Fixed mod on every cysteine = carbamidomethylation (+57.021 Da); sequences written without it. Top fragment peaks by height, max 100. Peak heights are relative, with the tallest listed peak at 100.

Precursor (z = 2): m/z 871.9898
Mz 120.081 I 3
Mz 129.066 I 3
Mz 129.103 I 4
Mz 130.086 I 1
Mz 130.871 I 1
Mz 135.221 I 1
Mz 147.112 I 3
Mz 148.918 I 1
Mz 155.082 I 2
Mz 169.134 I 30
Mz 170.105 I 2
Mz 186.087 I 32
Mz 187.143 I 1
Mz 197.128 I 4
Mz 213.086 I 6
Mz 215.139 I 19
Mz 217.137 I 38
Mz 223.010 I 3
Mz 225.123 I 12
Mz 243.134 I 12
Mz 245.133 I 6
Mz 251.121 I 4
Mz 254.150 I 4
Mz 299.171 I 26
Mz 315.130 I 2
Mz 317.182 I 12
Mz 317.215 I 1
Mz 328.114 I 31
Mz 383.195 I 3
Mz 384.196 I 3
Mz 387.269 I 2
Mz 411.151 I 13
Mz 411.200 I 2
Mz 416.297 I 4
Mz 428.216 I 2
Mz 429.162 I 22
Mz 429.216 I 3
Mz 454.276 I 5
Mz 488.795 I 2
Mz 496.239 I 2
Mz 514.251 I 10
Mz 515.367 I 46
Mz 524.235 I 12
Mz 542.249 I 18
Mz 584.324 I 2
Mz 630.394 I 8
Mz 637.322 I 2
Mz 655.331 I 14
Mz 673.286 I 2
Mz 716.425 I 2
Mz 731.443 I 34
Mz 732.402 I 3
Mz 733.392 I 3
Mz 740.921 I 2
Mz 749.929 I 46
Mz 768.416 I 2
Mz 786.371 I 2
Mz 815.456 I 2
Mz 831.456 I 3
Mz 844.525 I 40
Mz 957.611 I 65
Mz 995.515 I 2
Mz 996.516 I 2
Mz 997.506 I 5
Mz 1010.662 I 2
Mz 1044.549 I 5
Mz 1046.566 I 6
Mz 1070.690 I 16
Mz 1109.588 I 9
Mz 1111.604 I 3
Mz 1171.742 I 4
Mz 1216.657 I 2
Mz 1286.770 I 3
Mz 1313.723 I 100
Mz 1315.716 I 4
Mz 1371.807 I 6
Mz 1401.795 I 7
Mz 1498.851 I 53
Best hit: LMPDDTILITDVRIK
Certainty: very high
Molecular formula: C77H135N19O24S; Bond coverage: 13 of 14; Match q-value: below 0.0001; Neutral mass: 1741.965 Da; Order taken from the database: R13-I14
Peaks accounted for: y1-H2O = 129.103, y1-NH3 = 130.086, y1 = 147.112, int TI-CO = 187.143, int TI-H2O = 197.128, int PD = 213.086, int TI = 215.139, a2 = 217.137, b2 = 245.133, int PDD = 328.114, y3 = 416.297, int PDDT = 429.162, y4 = 515.367, int PDDTI = 542.249, y5 = 630.394, int PDDTIL = 655.331, b6 = 673.286, y6 = 731.443, b13-H2O^2 = 733.392, y13-H2O^2 = 740.921, y13^2 = 749.929, b7 = 786.371, y14^2 = 815.456, y7 = 844.525, y8 = 957.611, y9 = 1070.690, y10 = 1171.742, y11 = 1286.770, y12 = 1401.795, y13 = 1498.851

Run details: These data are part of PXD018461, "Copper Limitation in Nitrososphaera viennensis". In terms of species, the sample is from Nitrososphaera viennensis EN76. Conditions of this sample: strain: EN76; material: cells; treatment: copper limitation (TETA chelator); time: 13 days; extract: TRIzol protein extract. The protease used was trypsin. Data were collected on Q Exactive Plus. Multiply charged fragments may be listed at their singly charged m/z, since the data were charge-deconvoluted.